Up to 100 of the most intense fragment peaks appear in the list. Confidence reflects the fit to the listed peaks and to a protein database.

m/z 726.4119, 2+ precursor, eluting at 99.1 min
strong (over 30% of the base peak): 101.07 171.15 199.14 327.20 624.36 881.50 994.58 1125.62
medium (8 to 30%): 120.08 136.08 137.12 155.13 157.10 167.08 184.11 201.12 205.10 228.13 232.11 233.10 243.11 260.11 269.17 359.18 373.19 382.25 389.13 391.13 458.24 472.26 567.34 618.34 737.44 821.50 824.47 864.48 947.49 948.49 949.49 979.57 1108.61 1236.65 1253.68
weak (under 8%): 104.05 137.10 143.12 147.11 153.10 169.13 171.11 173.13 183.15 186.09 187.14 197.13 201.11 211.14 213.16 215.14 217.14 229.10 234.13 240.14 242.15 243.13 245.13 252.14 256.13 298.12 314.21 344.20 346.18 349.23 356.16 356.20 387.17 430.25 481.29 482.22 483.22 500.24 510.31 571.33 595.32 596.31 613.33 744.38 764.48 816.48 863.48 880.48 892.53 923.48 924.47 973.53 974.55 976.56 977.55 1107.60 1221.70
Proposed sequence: VVQMLGSLGGQINK(+8) - near certain
Elemental formula: C56[13C]6H110N16[15N]2O19S | Calculated monoisotopic mass: 1450.8057 Da | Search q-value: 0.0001 | Protein: DNA-dependent protein kinase catalytic subunit (PRKDC, P78527) | Protein positions: 855-868 | Protein's organism: Homo sapiens | Observed mass: 1450.809 Da
Explained peaks:
imm(Q) 101.07
imm(M) 104.05
y1-H2O 137.12
LG-CO internal 143.12
y1 155.13
LG internal 171.11
a2 171.15
SL-CO internal 173.13
GQ internal 186.09
b2 199.14
SL internal 201.12
ML-CO internal 217.14
VQ internal 228.13
QM-CO internal 232.11
QI internal 242.15
GGQ internal 243.11
ML internal 245.13
y2-NH3 252.14
QM internal 260.11
y2 269.17
b3 327.20
QIN internal 356.20
VQM internal 359.18
QML internal 373.19
y3 382.25
b4 458.24
VQML internal 472.26
y4 510.31
y5 567.34
b5 571.33
y12-H2O++ 618.34
y6 624.36
y7 737.44
y8 824.47
y9-H2O 863.48
y9-NH3 864.48
y9 881.50
y10-H2O 976.56
y10-NH3 977.55
y10 994.58
y11-H2O 1107.60
y11 1125.62
y12-NH3 1236.65
y12 1253.68

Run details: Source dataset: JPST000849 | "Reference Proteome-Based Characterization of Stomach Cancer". Species: Homo sapiens. Sample conditions: strain: MKN-74; material: cells; health: stomach cancer; fraction: fraction 7. The digestion used trypsin. The fragmentation method was HCD, and the measurements were made on Q Exactive.